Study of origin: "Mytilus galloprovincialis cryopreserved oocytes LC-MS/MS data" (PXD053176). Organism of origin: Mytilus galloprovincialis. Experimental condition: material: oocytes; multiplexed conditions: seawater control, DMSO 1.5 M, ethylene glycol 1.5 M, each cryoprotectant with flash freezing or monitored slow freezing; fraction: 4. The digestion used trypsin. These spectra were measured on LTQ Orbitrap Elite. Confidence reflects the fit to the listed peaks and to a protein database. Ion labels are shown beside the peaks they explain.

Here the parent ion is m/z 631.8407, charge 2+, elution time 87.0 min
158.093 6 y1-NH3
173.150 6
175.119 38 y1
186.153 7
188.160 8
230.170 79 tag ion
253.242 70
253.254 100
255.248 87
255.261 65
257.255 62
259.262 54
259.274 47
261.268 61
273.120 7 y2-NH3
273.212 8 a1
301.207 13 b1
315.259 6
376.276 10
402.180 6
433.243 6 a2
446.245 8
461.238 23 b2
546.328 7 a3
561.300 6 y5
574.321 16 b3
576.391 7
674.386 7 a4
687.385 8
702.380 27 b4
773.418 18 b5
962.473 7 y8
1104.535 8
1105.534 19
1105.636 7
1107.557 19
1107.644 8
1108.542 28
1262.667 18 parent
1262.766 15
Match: (tmt)-AC(cam)LQALSDR
Assignment confidence: 99%
PTMs: a TMT 6/10/11-plex tag on the N-terminus and carbamidomethylation on C2
Molecular formula: C49[13C]4H92N15[15N]O17S
Mass error: +1.3 ppm
Cleavages seen: 6 of 8
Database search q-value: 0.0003
Residues whose order the peaks leave open: L6-D8